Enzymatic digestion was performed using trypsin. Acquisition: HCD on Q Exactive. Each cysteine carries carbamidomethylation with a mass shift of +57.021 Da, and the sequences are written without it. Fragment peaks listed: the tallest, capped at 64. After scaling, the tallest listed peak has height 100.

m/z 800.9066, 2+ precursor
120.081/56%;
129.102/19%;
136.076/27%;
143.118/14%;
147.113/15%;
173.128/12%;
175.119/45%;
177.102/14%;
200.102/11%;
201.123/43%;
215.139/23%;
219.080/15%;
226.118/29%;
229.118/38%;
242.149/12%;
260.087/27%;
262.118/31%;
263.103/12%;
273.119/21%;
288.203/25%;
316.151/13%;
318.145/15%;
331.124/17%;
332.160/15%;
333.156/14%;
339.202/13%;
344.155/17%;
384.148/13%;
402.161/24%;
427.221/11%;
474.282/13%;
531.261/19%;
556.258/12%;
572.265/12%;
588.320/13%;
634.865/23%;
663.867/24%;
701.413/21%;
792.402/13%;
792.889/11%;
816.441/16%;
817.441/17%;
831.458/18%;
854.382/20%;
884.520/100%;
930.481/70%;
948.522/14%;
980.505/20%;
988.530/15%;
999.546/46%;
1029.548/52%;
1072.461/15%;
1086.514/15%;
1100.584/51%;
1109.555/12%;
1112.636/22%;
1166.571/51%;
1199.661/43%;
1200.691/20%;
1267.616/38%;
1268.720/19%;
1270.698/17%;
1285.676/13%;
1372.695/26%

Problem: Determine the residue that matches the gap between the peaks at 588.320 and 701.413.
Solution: The gap equals 113.093 and corresponds to leucine or isoleucine (L/I), which has a residue mass of 113.084.

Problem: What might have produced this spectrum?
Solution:
1. VESGQAVNDLNWLR (almost certain, 99%)

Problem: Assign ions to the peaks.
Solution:
| m/z | ion |
|---|---|
| 175.119 | y1 |
| 201.123 | a2 |
| 229.118 | b2 |
| 273.119 | internal SGQ |
| 288.203 | y2 |
| 316.151 | b3 |
| 344.155 | internal SGQA |
| 402.161 | internal ESGQ |
| 474.282 | y3 |
| 572.265 | b6 |
| 588.320 | y4 |
| 701.413 | y5 |
| 792.402 | precursor-NH3²⁺ |
| 816.441 | y6 |
| 930.481 | y7 |
| 1029.548 | y8 |
| 1100.584 | y9 |
| 1285.676 | y11 |
| 1372.695 | y12 |

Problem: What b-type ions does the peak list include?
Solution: b2, b3 and b6.

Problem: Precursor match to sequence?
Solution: Computed m/z 800.9075, giving -1.2 ppm error.

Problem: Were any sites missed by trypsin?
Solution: No missed sites.

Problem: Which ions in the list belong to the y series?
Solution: y1, y2, y3, y4, y5, y6, y7, y8, y9, y11 and y12.